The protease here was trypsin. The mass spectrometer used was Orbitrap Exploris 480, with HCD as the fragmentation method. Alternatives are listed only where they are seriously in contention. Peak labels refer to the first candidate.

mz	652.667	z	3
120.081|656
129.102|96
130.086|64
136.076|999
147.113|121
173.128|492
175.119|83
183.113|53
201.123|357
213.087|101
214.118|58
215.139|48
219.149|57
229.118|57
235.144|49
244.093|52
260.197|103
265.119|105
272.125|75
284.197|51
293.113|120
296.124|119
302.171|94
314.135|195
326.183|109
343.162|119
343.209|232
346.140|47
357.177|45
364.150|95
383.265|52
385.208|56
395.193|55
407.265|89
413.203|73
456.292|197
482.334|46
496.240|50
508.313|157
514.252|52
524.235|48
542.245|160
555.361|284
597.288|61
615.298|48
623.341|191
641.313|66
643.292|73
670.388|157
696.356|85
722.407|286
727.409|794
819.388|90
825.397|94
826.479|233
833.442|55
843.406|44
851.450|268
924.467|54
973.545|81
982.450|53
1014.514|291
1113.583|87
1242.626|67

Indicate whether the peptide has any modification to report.
No reportable modification.

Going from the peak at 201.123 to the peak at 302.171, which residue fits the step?
Measured gap 101.048 versus residue mass 101.048: a match to threonine (T).

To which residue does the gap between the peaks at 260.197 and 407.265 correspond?
The gap is 147.068, which matches phenylalanine (F), residue mass 147.068.

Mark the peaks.
ion	m/z
y1 +K	147.113
y2 +L	260.197
y3 +F	407.265
y4 +T	508.313
y5 +D	623.341
y6 +V	722.407
y7 +E	851.450
y8 +Y	1014.514
y9 +V	1113.583
y10 +E	1242.626
b2 +SL	201.123
b3 +T	302.171
b5 +PD	514.252
b6 +T	615.298
b8 +VE	843.406
y1-H2O	129.102
y1-NH3	130.086
y7-H2O	833.442
b2-H2O	183.113
b5-H2O	496.240
b6-H2O	597.288
b7-H2O	696.356
b8-H2O	825.397
b9-H2O	924.467
a2	173.128
int PD	213.087
int LT	215.139
int VE	229.118
int YE-CO	265.119
int YE	293.113
int TPD-H2O	296.124
int TPD	314.135
int DTF-H2O	346.140
int DTF	364.150
int PDTV	413.203
int PDTVE	542.245
int PDTVEV	641.313
imm(F)	120.081
imm(Y)	136.076

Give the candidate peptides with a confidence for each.
SLTPDTVEVYEVDTFLK, confident, 99%

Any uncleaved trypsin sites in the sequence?
No.

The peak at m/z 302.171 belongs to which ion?
That's b3 at m/z 302.171, in other words the first 3 residues (SLT), charge 1+.

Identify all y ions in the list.
y1, y2, y3, y4, y5, y6, y7, y8, y9 and y10.

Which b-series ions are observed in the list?
b2, b3, b5, b6 and b8.